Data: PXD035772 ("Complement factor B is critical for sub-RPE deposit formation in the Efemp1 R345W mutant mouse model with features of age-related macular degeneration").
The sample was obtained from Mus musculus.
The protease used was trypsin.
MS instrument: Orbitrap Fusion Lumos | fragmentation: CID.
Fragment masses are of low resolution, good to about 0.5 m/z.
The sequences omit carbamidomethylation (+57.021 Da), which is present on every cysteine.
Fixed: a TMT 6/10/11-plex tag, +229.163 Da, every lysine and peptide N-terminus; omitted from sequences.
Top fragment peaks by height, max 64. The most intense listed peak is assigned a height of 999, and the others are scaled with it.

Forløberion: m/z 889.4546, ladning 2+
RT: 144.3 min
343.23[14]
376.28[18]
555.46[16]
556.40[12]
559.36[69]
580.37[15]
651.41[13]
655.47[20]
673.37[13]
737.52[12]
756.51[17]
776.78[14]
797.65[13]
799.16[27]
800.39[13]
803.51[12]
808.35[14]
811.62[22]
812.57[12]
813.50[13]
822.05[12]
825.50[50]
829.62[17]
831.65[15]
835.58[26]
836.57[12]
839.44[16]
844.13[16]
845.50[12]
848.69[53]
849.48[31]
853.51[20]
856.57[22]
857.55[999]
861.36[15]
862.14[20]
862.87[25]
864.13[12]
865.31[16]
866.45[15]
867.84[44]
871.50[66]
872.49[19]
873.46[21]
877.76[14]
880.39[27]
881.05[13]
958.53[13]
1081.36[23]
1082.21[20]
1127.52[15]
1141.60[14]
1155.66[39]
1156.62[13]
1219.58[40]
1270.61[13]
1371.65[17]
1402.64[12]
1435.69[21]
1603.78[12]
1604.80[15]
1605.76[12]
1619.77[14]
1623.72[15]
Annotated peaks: {"559.36": "b3", "811.62": "y5", "812.57": "y5 isotope", "880.39": "precursor-18^2+", "1219.58": "y8", "1435.69": "y10"}
Putative IDs:
  ITDNM[+15.9949]FCAGFK (prob. 0.90)
Molecular formula: C73[13C]8H126N16[15N]2O22S2
Theoretical neutral mass: 1776.8945 Da
Intensity explained: 8%
Cleavages seen: 3 of 10
Precursor neutral mass: 1776.895 Da